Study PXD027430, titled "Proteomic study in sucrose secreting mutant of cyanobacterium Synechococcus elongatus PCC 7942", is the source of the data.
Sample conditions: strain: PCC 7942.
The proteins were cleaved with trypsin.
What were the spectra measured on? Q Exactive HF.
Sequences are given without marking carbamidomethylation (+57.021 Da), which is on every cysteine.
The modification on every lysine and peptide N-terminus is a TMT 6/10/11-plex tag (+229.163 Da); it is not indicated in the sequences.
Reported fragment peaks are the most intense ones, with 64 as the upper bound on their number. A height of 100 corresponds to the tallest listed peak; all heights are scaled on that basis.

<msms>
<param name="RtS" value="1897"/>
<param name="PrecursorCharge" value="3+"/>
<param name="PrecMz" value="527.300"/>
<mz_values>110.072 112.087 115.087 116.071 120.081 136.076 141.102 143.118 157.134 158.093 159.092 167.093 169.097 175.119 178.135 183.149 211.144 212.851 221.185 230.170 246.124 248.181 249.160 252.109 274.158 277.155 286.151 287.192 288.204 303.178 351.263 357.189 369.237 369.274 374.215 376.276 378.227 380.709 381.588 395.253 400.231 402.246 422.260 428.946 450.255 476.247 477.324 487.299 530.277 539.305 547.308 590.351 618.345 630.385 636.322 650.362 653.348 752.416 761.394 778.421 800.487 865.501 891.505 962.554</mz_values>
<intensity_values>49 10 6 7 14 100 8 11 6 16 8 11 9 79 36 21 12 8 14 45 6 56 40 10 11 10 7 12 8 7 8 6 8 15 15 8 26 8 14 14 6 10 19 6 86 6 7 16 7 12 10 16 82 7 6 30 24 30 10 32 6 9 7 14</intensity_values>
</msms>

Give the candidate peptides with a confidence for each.
GYPAPIVNHNLR
Probability correct: 99%

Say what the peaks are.
110.072: imm H
112.087: imm R-NH3
136.076: imm Y
141.102: PA-CO internal
158.093: y1-NH3
169.097: PA internal
175.119: y1
183.149: PI-CO internal
211.144: PI internal
230.170: tag ion
252.109: NH internal
287.192: b1
288.204: y2
402.246: y3
422.260: a2
450.255: b2
539.305: y4
547.308: b3
590.351: a4
618.345: b4
636.322: y5-NH3
653.348: y5
752.416: y6
865.501: y7
962.554: y8

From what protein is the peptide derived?
Deoxyribodipyrimidine photo-lyase (phr, P05327, Synechococcus sp.), residues 449 to 460; it is shared, with other genes numbering 1.

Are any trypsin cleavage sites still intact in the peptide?
Zero missed sites.

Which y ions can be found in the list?
y1, y2, y3, y4, y5, y6, y7 and y8.